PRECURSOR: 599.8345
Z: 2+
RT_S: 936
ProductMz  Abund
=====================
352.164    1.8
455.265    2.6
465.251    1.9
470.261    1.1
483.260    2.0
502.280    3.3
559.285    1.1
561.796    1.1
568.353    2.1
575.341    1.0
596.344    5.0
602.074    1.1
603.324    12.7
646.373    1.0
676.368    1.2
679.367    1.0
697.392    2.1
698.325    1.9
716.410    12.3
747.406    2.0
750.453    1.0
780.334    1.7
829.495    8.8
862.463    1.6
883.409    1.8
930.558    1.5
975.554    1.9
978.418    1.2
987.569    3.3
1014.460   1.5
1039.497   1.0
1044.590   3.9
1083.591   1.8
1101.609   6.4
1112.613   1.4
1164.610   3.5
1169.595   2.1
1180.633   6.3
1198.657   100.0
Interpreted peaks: 502.280 [y6]; 603.324 [y7]; 716.410 [y8]; 829.495 [y9]; 987.569 [y11]; 1044.590 [y12]; 1101.609 [y13]; 483.260 [b6]; 596.344 [b7]; 697.392 [b8]; 1083.591 [y13-H2O]; 352.164 [b5-H2O]; 465.251 [b6-H2O]; 455.265 [a6]; 568.353 [a7]; 1198.657 [p]
Sequence: PGGGTLLTGAGAAR
How sure: near certain
Chemical formula: C50H87N17O17
Precursor mass error: +6.6 ppm
Share of listed intensity explained: 81%
Bond coverage: 7 of 13
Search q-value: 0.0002
Order taken from the database: G4-T5, G9-R14

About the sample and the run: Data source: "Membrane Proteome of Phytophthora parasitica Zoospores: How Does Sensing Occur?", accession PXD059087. The sample under study is from Phytophthora nicotianae. The sample was digested using trypsin. Acquisition was done on timsTOF Pro.